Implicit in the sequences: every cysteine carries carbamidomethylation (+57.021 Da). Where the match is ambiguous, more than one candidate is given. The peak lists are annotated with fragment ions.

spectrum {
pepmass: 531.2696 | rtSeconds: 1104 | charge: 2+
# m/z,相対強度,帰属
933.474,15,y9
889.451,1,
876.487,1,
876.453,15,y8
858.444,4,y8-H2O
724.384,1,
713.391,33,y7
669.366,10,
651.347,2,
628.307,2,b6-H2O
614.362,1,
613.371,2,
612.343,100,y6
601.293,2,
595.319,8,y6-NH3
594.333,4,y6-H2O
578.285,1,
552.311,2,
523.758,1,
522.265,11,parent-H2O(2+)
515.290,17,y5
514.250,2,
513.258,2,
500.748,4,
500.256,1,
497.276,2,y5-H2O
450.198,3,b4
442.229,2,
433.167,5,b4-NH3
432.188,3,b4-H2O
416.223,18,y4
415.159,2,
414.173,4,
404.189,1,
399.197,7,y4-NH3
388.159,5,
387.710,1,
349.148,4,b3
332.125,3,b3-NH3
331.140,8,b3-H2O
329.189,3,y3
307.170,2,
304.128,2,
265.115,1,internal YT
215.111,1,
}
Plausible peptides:
- QGYTPVSGPR: near certain, 99%
Molecular formula: C46H72N14O15
Monoisotopic mass: 1060.5302 Da
Intensity explained: 84%
Protein: Beta-2-glycoprotein 1 (LOC116043044, A0A8D0CXC1)
Position in protein: 59-68
Stretches of unproven order: G8-R10

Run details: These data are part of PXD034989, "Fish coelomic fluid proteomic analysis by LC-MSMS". Digestion: trypsin. Instrument: timsTOF Pro.